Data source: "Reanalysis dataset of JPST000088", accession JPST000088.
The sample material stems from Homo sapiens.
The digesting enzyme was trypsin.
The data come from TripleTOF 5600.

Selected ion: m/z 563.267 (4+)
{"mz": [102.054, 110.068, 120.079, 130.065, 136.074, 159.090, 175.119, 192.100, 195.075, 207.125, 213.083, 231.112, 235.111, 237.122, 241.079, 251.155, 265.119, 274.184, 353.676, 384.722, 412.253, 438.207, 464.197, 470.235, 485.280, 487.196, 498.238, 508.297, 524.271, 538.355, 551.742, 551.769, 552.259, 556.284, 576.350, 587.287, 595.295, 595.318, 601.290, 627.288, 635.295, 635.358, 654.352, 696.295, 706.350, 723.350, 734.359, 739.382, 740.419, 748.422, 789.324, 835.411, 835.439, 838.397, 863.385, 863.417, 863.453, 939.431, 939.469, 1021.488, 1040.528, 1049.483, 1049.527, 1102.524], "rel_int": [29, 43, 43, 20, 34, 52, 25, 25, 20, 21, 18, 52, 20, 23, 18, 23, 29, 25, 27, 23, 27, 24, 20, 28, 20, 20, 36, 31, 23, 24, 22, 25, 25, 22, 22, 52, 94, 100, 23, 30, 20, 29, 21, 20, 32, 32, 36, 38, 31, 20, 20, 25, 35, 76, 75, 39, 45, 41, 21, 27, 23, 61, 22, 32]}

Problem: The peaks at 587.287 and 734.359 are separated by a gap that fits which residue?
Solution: The difference is 147.072, which corresponds to phenylalanine (F), residue mass 147.068.

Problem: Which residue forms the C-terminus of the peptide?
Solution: Residue: arginine (R).

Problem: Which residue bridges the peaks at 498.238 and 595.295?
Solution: Measured gap 97.057 versus residue mass 97.053: a match to proline (P).

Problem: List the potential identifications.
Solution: VSREDFEWVYTDQPHADR
Match confidence: 99%

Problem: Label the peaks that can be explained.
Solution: 102.05 is immonium E; 110.07 is immonium H; 120.08 is immonium F; 136.07 is immonium Y; 159.09 is immonium W; 175.12 is y1; 498.24 is y4; 551.74 is y9 2+; 587.29 is b5; 595.30 is y5; 601.29 is y10 2+; 706.35 is a6; 723.35 is y6; 734.36 is b6; 863.39 is b7; 939.43 is y8; 1049.48 is b8